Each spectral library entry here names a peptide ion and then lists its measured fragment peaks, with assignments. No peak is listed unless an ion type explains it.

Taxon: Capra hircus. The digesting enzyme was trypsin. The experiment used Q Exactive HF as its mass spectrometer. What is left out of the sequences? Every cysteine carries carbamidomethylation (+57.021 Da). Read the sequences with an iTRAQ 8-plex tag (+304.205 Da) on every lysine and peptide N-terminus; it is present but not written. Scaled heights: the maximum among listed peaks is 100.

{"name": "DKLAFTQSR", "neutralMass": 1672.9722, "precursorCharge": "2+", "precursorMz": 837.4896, "moz": [101.071,112.087,158.093,175.119,262.150,305.210,390.212,420.236,491.258,518.827,592.361,627.876,633.881,638.330,706.917,709.362,822.449,828.982,852.527,965.610,1254.748], "RelativeIntensity": [12,13,16,58,17,21,15,100,23,21,15,38,12,25,11,55,47,12,21,18,63], "assignment": ["imm. Q","imm. R-NH3","y1-NH3","y1","y2","intact tag","y3","b1","y4","b4^2","b5^2","y8^2","b6-H2O^2","y5","b7^2","y6","y7","parent-NH3^2","b2","b3","y8"]}
ID confidence: secure, 99%

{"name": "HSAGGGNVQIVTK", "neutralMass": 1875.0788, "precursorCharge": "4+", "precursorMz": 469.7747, "moz": [101.071,110.072,221.638,228.133,256.147,265.155,300.669,329.182,357.693,377.197,386.204,414.275,434.221,442.268,443.226,451.314,492.759,552.361,651.430,764.511,771.403,885.447,984.521], "RelativeIntensity": [23,7,6,5,7,8,4,8,11,5,41,5,7,13,100,16,11,26,9,3,8,25,4], "assignment": ["imm. Q","imm. H","b1^2","internal-VQ","b2-H2O^2","b2^2","b3^2","b4^2","b5^2","b6-H2O^2","b6^2","a1","b7-H2O^2","b1","b7^2","y1","b8^2","y2","y3","y4","b6","b7","b8"]}
ID confidence: secure, 99%

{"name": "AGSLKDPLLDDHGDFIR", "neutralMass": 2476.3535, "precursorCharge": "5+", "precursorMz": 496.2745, "moz": [110.071,175.118,326.169,372.694,376.245,430.207,433.269,435.274,487.717,492.302,502.290,520.297,544.262,607.317,649.329,744.377,859.409,974.431,1087.522], "RelativeIntensity": [98,56,21,50,76,23,61,48,25,31,75,100,39,87,24,92,33,47,39], "assignment": ["imm. H","y1","internal-DPL","y6^2","b1","y7^2","b2","y3","y8^2","a3","b3-H2O","b3","y9^2","y5","y11^2","y6","y7","y8","y9"]}
ID confidence: secure, 99%